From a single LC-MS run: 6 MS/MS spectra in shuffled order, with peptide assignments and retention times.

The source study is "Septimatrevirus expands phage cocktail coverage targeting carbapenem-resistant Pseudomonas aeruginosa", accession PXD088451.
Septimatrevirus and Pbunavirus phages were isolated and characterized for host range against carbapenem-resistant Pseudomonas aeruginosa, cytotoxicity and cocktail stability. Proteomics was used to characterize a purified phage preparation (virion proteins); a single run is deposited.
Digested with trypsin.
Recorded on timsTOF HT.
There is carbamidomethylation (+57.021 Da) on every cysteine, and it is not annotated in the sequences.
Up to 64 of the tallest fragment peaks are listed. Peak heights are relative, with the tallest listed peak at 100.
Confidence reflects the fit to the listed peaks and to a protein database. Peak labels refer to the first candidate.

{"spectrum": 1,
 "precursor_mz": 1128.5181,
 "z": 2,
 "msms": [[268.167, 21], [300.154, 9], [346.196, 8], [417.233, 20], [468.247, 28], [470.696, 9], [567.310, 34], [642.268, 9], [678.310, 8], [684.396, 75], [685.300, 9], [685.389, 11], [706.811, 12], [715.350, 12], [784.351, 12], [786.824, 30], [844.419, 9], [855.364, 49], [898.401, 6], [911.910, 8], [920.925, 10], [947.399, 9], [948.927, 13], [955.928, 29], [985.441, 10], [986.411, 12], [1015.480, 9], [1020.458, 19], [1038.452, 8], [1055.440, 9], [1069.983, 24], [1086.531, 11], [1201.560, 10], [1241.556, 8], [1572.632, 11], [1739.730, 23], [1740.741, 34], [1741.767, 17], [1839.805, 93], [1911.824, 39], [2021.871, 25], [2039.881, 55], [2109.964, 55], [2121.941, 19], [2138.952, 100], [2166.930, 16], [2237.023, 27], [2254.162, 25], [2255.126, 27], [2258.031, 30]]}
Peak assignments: 346.196 (y3 +EVV), 417.233 (y4 +A), 684.396 (y7 +PAV), 844.419 (y8 +C), 1015.480 (y10 +NG), 1086.531 (y11 +A), 1201.560 (y12 +D), 642.268 (b6), 855.364 (b8 +NV), 1241.556 (b12), 1572.632 (b15 +NGC), 1740.741 (b17 +PA), 1839.805 (b18 +V), 2039.881 (b20 +AE), 2138.952 (b21 +V), 1038.452 (b10-17), 2021.871 (b20-18), 2121.941 (b21-17), 268.167 (int(PAV)), 300.154 (int(VAE)), 468.247 (int(PAVAE))
Peptide call: CPDTPANVTVDANGCPAVAEVV
Posterior probability: 0.98
Retention time: 71.6 min

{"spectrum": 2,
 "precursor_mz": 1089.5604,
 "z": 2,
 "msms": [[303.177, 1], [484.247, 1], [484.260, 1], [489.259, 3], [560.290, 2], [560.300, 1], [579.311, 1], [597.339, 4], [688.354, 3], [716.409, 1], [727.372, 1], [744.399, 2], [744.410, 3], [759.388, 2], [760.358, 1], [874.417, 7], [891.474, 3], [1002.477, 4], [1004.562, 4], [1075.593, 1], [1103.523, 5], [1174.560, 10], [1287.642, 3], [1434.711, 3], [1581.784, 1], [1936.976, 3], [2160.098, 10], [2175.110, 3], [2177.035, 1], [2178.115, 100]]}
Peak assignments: 303.177 (y2 +QR), 489.259 (y3 +W), 560.290 (y4 +A), 688.354 (y5 +Q), 759.388 (y6 +A), 874.417 (y7 +N(deam)), 1002.477 (y8 +Q), 1103.523 (y9 +T), 1174.560 (y10 +A), 1287.642 (y11 +I), 1434.711 (y12 +F), 1581.784 (y13 +F), 1936.976 (y16 +NQL), 484.247 (b4), 597.339 (b5 +L), 744.399 (b6 +F), 891.474 (b7 +F), 1004.562 (b8 +I), 1075.593 (b9 +A), 727.372 (b6-17), 716.409 (a6), 2178.115 (prec)
Peptide call: IQNQLFFIATQN(deam)AQAWQR
Posterior probability: 0.98
Retention time: 85.2 min

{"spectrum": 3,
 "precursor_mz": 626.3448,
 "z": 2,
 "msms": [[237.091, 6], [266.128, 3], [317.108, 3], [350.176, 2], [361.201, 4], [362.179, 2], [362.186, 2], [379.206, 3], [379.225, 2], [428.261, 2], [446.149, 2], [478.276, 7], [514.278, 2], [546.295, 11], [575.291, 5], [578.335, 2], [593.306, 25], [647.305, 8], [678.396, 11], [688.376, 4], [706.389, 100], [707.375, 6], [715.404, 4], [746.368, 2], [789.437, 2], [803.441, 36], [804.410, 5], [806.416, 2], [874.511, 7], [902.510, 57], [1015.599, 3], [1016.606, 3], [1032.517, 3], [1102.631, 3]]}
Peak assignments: 237.091 (y2 +SM), 350.176 (y3 +I), 546.295 (y5 +PV), 266.128 (b2 +HQ), 379.206 (b3 +L), 478.276 (b4 +V), 593.306 (b5 +D), 706.389 (b6 +I), 803.441 (b7 +P), 902.510 (b8 +V), 1015.599 (b9 +I), 1102.631 (b10 +S), 361.201 (b3-18), 362.179 (b3-17), 575.291 (b5-18), 688.376 (b6-18), 678.396 (a6), 874.511 (a8), 1016.606 (b9 isotope)
Peptide call: HQLVDIPVISM
Posterior probability: 0.99
Retention time: 84.6 min

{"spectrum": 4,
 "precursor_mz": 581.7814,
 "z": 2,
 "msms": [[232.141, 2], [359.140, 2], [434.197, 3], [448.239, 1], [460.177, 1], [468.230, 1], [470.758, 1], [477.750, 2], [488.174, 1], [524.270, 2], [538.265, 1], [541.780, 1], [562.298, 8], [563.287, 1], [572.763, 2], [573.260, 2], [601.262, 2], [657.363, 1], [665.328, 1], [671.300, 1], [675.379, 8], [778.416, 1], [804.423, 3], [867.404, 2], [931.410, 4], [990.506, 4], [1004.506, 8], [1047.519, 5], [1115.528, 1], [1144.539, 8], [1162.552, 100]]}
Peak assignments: 232.141 (y2 +GR), 434.197 (y4 +SD), 562.298 (y5 +K), 675.379 (y6 +L), 804.423 (y7 +E), 990.506 (y8 +W), 1047.519 (y9 +G), 524.270 (y9^2+), 359.140 (b3 +N(deam)GW), 488.174 (b4 +E), 601.262 (b5 +L), 931.410 (b8 +KSD), 657.363 (y6-18), 572.763 (prec-18^2+), 573.260 (prec-17^2+), 1162.552 (prec)
Peptide call: N(deam)GWELKSDGR
Posterior probability: 0.99
Retention time: 41.1 min

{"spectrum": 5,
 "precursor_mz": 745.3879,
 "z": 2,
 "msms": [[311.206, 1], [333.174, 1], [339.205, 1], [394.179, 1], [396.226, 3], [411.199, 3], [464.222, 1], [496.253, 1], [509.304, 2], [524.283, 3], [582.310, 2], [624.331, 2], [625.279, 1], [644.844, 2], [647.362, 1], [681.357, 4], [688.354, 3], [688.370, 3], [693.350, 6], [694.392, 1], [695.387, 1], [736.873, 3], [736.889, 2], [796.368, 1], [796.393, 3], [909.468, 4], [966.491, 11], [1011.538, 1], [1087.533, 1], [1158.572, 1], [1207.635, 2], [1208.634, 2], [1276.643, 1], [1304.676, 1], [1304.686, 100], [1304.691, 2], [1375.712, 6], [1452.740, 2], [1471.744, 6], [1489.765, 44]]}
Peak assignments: 333.174 (y3 +DAK), 624.331 (y5 +KY), 681.357 (y6 +G), 796.393 (y7 +N(deam)), 909.468 (y8 +L), 966.491 (y9 +G), 1207.635 (y12 +GAL), 1304.686 (y13 +P), 1375.712 (y14 +A), 688.370 (y14^2+), 411.199 (b5), 524.283 (b6 +L), 694.392 (b8 +GL), 736.873 (prec-17^2+), 1489.765 (prec), 339.205 (int(PGAL)), 396.226 (int(PGALG))
Peptide call: NAPGALGLN(deam)GKYDAK
Posterior probability: 0.99
Retention time: 45.2 min

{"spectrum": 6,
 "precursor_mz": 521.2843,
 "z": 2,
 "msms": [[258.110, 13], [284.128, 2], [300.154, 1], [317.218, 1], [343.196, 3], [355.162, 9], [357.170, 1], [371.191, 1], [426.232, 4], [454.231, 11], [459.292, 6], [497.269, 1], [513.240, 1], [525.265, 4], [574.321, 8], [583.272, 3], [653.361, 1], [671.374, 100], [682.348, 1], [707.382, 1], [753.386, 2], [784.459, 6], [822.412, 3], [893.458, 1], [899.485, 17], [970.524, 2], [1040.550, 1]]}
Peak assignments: 317.218 (y3 +VAK), 459.292 (y5 +AA), 574.321 (y6 +D), 671.374 (y7 +P), 784.459 (y8 +L), 899.485 (y9 +D), 970.524 (y10 +A), 258.110 (b3 +AAD), 371.191 (b4 +L), 583.272 (b6 +PD), 653.361 (y7-18), 343.196 (a4), 300.154 (int(ADL)), 355.162 (int(PDAA)), 454.231 (int(PDAAV)), 525.265 (int(PDAAVA))
Peptide call: AADLPDAAVAK
Posterior probability: 0.99
Retention time: 42.6 min